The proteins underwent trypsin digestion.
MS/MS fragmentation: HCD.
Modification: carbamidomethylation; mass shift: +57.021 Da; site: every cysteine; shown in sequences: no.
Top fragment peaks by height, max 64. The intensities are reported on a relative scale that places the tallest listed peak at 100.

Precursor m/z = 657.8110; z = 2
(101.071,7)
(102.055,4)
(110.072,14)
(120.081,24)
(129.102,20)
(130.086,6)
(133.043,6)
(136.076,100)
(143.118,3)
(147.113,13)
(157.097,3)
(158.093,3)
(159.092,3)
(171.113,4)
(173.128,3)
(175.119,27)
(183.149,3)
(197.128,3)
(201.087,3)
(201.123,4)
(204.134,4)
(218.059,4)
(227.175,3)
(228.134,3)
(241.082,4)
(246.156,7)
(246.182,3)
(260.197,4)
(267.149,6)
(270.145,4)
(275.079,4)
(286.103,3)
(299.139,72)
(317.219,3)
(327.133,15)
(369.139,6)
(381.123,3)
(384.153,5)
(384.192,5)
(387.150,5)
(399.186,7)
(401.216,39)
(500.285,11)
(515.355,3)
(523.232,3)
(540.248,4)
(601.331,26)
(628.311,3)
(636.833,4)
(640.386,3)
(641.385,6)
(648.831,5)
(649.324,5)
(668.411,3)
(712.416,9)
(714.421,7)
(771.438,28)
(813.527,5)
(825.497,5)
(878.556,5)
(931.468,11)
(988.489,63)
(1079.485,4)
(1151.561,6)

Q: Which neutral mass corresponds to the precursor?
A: Result 1313.607 Da; calc: (m/z − 1.00728) × 2.

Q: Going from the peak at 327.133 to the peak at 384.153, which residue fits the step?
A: The match is glycine (G): gap 57.020, residue mass 57.021.

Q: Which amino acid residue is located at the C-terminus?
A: Arginine, symbol R.

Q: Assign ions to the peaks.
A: y1 = 175.12 | y3 = 401.22 | y4 = 500.29 | y5 = 601.33 | y6 = 714.42 | y7 = 771.44 | y8 = 931.47 | y9 = 988.49 | y10 = 1151.56 | b2 = 327.13 | b3 = 384.15 | y1-NH3 = 158.09 | y3-NH3 = 384.19 | a2 = 299.14 | int(GL-CO) = 143.12 | int(GL) = 171.11 | int(TV-CO) = 173.13 | int(VP) = 197.13 | int(TV) = 201.12 | int(GC) = 218.06 | int(GCG) = 275.08 | int(YGC) = 381.12 | imm(E) = 102.06 | imm(C(cam)) = 133.04 | imm(Y) = 136.08

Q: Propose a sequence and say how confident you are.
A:
1. YYGCGLTVPER - 99%